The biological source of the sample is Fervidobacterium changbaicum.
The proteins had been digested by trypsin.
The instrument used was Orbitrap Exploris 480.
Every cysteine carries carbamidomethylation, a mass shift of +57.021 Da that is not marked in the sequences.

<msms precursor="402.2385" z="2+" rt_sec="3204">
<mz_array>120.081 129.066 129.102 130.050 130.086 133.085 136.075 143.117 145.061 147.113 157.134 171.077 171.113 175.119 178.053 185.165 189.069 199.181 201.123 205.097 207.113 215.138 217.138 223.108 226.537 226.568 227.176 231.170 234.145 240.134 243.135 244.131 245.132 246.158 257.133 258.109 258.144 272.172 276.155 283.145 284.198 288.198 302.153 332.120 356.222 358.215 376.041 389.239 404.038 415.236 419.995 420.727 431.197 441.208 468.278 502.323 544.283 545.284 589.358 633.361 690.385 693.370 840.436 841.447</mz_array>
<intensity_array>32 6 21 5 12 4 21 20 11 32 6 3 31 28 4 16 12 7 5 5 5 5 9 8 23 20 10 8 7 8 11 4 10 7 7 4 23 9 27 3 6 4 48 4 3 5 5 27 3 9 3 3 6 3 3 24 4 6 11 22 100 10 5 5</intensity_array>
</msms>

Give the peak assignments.
147.113 = y1 +K | 276.155 = y2 +E | 389.239 = y3 +L | 502.323 = y4 +L | 633.361 = y5 +M | 690.385 = y6 +G | 171.113 = b2 +LG | 302.153 = b3 +M | 415.236 = b4 +L | 129.102 = y1-H2O | 130.086 = y1-NH3 | 258.144 = y2-H2O | 143.117 = a2 | 189.069 = int(GM) | 199.181 = int(LL-CO) | 215.138 = int(LE-CO) | 217.138 = int(ML-CO) | 227.176 = int(LL) | 243.135 = int(LE) | 245.132 = int(ML) | 358.215 = int(MLL)

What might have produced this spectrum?
LGMLLEK
How sure: confident

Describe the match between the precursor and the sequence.
Calculated m/z 402.2384 implies an error of +0.2 ppm.

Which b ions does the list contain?
b2, b3 and b4.

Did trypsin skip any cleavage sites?
None were missed.

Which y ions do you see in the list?
y1, y2, y3, y4, y5 and y6.